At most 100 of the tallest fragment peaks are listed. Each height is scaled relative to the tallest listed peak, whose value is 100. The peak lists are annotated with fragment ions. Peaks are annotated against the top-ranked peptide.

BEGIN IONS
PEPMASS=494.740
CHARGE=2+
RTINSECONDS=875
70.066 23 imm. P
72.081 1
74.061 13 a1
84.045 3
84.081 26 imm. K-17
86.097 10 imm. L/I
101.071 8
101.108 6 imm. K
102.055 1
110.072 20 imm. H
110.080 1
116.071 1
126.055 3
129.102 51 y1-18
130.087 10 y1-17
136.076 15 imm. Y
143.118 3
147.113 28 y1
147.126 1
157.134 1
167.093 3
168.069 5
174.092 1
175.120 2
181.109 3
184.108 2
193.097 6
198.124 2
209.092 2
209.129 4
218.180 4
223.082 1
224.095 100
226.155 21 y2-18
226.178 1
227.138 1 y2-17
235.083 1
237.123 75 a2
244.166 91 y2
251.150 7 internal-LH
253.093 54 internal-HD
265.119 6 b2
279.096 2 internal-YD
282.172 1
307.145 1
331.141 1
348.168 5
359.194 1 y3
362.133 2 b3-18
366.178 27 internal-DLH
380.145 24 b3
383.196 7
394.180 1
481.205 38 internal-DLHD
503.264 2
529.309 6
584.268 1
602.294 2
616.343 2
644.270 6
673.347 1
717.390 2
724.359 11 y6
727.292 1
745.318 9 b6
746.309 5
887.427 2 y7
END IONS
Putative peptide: TYDLHDPK
ID confidence: secure
Modified residues: none; Elemental formula: C44H65N11O15; Theoretical neutral mass: 987.4662 Da; Bonds covered: 6 of 7; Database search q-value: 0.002; Precursor neutral mass: 987.465 Da; Termini: one end was not made by the enzyme; Order not fixed by the main ion series: L4-H5

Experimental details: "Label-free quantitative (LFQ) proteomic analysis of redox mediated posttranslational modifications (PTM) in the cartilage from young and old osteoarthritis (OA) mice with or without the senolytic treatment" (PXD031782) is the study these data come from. Species of origin: Mus musculus. Sample conditions: strain: C57BL/6; material: knee joint cartilage; health: osteoarthritis (anterior cruciate ligament transection). The proteins underwent trypsin digestion. Measured on Q Exactive HF.